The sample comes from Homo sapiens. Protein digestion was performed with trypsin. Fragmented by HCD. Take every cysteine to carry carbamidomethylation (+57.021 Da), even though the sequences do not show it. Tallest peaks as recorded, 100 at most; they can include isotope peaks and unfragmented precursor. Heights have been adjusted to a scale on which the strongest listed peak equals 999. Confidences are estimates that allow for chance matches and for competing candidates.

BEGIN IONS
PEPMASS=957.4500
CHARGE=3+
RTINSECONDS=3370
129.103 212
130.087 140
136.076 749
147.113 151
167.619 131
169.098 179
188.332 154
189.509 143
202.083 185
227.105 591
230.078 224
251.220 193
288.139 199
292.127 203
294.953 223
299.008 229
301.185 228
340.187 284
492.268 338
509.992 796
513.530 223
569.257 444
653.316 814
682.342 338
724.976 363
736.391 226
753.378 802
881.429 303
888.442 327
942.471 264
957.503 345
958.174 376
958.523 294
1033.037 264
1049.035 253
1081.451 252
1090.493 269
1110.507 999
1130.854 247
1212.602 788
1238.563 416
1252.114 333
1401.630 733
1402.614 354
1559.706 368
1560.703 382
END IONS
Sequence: NDPEILAMTNLVSAYQNN[Deamidated]DITEFEK
Estimated probability: 60%
Not ruled out: NDPEILAMTNLVSAYQN[Deamidated]NDITEFEK (confidence 40%)
Source protein: COP9 signalosome complex subunit 2 (COPS2, P61201)
Fragment annotation under the best match: 147.113: y1 +K; 653.316: y5; 881.429: y7 +DI; 1110.507: y9 +NN[Deamidated]; 1238.563: y10 +Q; 1401.630: y11 +Y; 1559.706: y13 +SA; 230.078: b2 +ND; 569.257: b5 +PEI; 682.342: b6 +L; 753.378: b7 +A; 1212.602: b11; 129.103: y1-18; 130.087: y1-17; 202.083: a2; 227.105: int PE; 340.187: int PEI; 136.076: imm(Y); 1560.703: y13 M+1